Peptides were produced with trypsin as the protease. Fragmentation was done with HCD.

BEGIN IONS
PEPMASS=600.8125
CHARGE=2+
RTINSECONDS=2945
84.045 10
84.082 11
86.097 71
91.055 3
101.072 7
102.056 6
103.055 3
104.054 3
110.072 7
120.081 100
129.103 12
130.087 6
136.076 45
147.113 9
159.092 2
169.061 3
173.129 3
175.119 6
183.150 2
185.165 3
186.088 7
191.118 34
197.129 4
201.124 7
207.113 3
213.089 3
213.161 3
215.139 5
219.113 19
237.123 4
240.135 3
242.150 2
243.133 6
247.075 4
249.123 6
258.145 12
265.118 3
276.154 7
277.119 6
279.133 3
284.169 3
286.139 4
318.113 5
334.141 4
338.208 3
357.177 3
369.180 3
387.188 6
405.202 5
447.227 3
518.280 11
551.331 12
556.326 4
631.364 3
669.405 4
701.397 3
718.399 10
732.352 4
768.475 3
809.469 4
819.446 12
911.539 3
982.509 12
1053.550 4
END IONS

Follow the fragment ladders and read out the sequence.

The uncharged mass of the precursor at m/z 600.8125 (2+) is 1199.610 Da.

y-ion series, C-terminus onward, starting at 19.018 (water plus a proton):
y1 147.113: +128.095 = K
y2 276.154: +129.041 = E
y3 405.202: +129.048 = E
y4 518.280: +113.078 = L/I
y5 631.364: +113.084 = L/I
y6 718.399: +87.035 = S
y7 819.446: +101.047 = T
y8 982.509: +163.063 = Y
y9 1053.550: +71.041 = A
Remaining mass between the last y ion and MH+: 147.07 = F

Match: FAYTSILEEK, calculated mass 1199.607 Da. The mass differences alone cannot distinguish L from I.

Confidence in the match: 99%
Marked peaks: Imm-E-H2O 84.045 | Imm-K-NH3 84.082 | Imm-L/I 86.097 | Imm-E 102.056 | Imm-F 120.081 | y1-H2O 129.103 | y1-NH3 130.087 | Imm-Y 136.076 | y1 147.113 | SI-CO internal 173.129 | a2 191.118 | SI internal 201.124 | LE-CO internal 215.139 | b2 219.113 | YT-CO internal 237.123 | LE internal 243.133 | y2-H2O 258.145 | YT internal 265.118 | y2 276.154 | y3-H2O 387.188 | y3 405.202 | y4 518.280 | y5 631.364 | y6 718.399 | y7 819.446 | y8 982.509 | y9 1053.550